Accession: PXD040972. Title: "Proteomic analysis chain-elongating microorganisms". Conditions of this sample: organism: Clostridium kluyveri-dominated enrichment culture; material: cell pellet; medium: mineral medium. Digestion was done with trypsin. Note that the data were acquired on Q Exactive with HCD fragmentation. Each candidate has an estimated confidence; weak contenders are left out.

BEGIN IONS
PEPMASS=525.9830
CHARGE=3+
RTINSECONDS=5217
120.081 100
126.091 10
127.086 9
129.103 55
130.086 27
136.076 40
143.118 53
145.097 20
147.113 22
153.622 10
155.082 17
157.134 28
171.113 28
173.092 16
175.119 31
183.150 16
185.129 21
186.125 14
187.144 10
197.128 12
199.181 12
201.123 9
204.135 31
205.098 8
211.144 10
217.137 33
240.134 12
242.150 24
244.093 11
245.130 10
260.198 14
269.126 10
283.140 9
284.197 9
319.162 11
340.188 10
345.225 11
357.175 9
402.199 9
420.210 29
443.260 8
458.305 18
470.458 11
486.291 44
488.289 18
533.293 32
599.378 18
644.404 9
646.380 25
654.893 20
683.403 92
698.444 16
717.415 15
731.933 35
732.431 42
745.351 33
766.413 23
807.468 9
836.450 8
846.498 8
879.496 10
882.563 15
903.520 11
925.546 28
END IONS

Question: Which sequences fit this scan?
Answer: LPGNLRPEAGLLGIR 99%

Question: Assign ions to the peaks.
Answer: y13(2+) 683.403 | y14(2+) isotope 732.431 | y14(2+) 731.933 | y1 175.119 | y9 925.546 | y12-NH3(2+) 646.380 | internal AGL 242.150 | y12(2+) 654.893 | y4 458.305 | y14(3+) 488.289 | a2 183.150 | y3 345.225 | b2 211.144 | internal PGN 269.126 | internal GLL 284.197
Likely also present: KEMLQDIAILTDGK [z=3] - y1 147.113 | y2 204.135 | y3 319.162 | y4 420.210 | y5 533.293 | y7 717.415 | b6 745.351